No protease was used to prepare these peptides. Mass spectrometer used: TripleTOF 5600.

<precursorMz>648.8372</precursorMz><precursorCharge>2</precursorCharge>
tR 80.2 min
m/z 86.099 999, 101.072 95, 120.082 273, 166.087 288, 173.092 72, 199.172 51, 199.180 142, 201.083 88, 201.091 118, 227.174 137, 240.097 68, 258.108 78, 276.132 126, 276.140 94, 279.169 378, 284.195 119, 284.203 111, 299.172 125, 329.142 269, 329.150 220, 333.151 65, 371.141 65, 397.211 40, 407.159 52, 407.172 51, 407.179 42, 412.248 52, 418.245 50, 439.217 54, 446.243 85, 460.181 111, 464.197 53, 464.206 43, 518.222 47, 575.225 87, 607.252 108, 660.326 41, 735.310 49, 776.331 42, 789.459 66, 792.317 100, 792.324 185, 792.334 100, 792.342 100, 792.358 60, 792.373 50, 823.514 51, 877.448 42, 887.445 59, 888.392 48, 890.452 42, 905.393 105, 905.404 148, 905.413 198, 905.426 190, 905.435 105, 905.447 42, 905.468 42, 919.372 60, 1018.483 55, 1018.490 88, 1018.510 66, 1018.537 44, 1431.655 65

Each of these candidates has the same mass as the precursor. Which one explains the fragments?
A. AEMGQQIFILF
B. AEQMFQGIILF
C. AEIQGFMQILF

Option B.

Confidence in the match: very high
Fragment ions: immonium L/I (86.099), immonium Q (101.072), immonium F (120.082), y1 (166.087), a2 (173.092), internal II-CO (199.180), b2 (201.083), internal II (227.174), internal EQ-H2O (240.097), internal EQ (258.108), internal FQ (276.132), y2 (279.169), internal GII (284.195), internal QGI (299.172), b3 (329.142), internal QMF (407.172), b4 (460.181), internal MFQG (464.197), b5 (607.252), b6 (735.310), b7 (792.334), b8-NH3 (888.392), b8 (905.413), b9 (1018.510)